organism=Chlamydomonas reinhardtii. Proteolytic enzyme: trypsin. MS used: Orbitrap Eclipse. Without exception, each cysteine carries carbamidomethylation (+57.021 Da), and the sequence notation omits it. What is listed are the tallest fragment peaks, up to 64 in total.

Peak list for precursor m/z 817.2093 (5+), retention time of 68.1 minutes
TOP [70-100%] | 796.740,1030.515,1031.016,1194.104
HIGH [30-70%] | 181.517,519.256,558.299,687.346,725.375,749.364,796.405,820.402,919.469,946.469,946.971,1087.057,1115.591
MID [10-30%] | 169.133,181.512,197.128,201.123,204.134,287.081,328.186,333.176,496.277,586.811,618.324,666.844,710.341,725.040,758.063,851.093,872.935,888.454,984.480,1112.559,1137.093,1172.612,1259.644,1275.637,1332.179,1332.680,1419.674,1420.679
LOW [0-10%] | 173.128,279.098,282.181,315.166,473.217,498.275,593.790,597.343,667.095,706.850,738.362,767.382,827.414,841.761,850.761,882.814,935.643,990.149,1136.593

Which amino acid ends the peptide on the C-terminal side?
K (lysine).

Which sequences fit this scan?
1. SLAEKHYEDLSARPFFPALVDYICSGPVVAMVWEGK, probability 99%

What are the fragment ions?
  169.133 int PV-CO
  173.128 a2
  197.128 int PV
  201.123 b2
  204.134 y2
  279.098 int DY
  282.181 int PAL
  315.166 y3-H2O
  328.186 int LVD
  333.176 y3
  496.277 int PALVD
  498.275 int PVVAM
  519.256 y4
  558.299 y10^2
  586.811 y11^2
  593.790 b10^2
  597.343 int PVVAMV
  618.324 y5
  687.346 b18^3
  710.341 y13^2
  725.040 b19^3
  725.375 b19^3 iso1
  749.364 y6
  758.063 b20^3
  796.405 b21^3
  796.740 b21^3 iso1
  820.402 y7
  850.761 b22^3
  851.093 b22^3 iso1
  872.935 b15^2
  888.454 b23^3
  919.469 y8
  946.469 b16^2
  946.971 b16^2 iso1
  1030.515 b18^2
  1031.016 b18^2 iso1
  1087.057 b19^2
  1115.591 y10
  1136.593 b20^2
  1137.093 b20^2 iso1
  1172.612 y11
  1194.104 b21^2
  1259.644 y12
  1275.637 b22^2
  1332.179 b23^2
  1332.680 b23^2 iso1
  1419.674 y13
  1420.679 y13 iso1

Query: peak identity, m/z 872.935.
Ion: b15^2. m/z: 872.935. Corresponds to the first 15 residues (SLAEKHYEDLSARPF), charge 2+.

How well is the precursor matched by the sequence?
Using the theoretical m/z of 817.2096, one obtains an error of -0.4 ppm.